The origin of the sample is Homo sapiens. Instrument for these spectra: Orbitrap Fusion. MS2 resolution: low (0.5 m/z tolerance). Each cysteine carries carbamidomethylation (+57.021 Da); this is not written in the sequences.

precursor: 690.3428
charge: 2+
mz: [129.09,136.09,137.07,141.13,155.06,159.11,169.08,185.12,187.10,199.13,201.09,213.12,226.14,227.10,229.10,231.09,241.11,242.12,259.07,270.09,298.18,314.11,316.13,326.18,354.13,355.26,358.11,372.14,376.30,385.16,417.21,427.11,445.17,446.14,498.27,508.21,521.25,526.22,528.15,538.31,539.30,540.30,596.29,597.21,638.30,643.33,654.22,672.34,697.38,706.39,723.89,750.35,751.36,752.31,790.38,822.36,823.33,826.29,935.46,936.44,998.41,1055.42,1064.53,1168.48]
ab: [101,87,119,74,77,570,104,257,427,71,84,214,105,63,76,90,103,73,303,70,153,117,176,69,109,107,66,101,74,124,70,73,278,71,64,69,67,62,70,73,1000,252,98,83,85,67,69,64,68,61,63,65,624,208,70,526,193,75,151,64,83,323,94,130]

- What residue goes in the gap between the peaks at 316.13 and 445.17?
  The match is glutamate (E): gap 129.04, residue mass 129.04.

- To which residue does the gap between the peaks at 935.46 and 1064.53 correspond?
  Gap: 129.07 | Match: glutamate (E) | Residue mass: 129.04

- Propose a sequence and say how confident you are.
  SVEEIAPDPSEAK[+8.0142]
Match probability: 99%

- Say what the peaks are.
  - y1-H2O, 137.07
- y1, 155.06
- a2, 159.11
- b2-H2O, 169.08
- b2, 187.10
- y2, 226.14
- b3-H2O, 298.18
- b3, 316.13
- y7^2, 376.30
- a4, 417.21
- b4-H2O, 427.11
- b4, 445.17
- b4 13C, 446.14
- y5-H2O, 521.25
- y5, 539.30
- y6, 654.22
- y7, 751.36
- y7 13C, 752.31
- y8, 822.36
- y9, 935.46
- y9 13C, 936.44
- y10, 1064.53

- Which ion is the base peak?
  You are looking at y5 at m/z 539.30, which corresponds to the last 5 residues (PSEAK), charge 1+.

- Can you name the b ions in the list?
  b2, b3 and b4.